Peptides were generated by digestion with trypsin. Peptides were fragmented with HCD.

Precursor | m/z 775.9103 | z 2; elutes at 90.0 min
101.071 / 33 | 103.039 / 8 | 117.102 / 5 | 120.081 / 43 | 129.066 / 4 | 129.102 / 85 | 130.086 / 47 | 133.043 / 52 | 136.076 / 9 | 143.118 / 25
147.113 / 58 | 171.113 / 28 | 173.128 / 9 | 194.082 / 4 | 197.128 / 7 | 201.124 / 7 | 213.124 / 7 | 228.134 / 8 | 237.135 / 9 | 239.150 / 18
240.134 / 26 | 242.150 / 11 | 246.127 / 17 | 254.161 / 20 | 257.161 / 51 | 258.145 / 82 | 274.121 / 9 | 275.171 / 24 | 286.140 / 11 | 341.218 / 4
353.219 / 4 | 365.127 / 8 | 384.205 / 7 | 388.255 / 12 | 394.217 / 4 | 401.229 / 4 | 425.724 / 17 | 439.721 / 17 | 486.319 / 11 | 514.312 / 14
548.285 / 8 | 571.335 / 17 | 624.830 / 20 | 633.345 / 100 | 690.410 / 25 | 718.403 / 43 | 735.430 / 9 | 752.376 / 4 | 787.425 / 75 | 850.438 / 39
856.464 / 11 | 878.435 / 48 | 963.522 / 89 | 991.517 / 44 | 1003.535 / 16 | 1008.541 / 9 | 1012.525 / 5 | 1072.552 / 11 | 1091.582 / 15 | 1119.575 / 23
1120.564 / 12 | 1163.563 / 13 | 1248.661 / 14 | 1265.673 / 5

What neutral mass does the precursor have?
A neutral mass of 1549.806 Da follows from (m/z − 1.00728) × 2.

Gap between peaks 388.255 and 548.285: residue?
Delta = 160.030; match: cysteine (C) with carbamidomethylation (residue mass 160.031).

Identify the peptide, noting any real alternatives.
VADPRFIGFC[Carbamidomethyl]IQK (prob. 99%)

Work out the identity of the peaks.
101.07 Imm-Q; 120.08 Imm-F; 129.10 y1-H2O; 130.09 y1-NH3; 133.04 Imm-C(cam); 143.12 a2; 147.11 y1; 171.11 b2; 257.16 y2-H2O; 258.15 a3; 275.17 y2; 286.14 b3; 365.13 internal-GFC[Carbamidomethyl]; 388.26 y3; 401.23 internal-PRF; 514.31 internal-PRFI; 548.29 y4; 571.34 internal-PRFIG; 624.83 y10-NH3 2+; 633.35 y10 2+; 718.40 internal-PRFIGF; 752.38 y6; 856.46 b8; 1003.54 b9; 1012.53 y8; 1163.56 b10; 1248.66 y10-NH3; 1265.67 y10

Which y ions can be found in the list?
y1, y2, y3, y4, y6, y8 and y10.

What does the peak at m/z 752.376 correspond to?
m/z 752.376, ion y6, the last 6 residues (GFCIQK), charge 1+.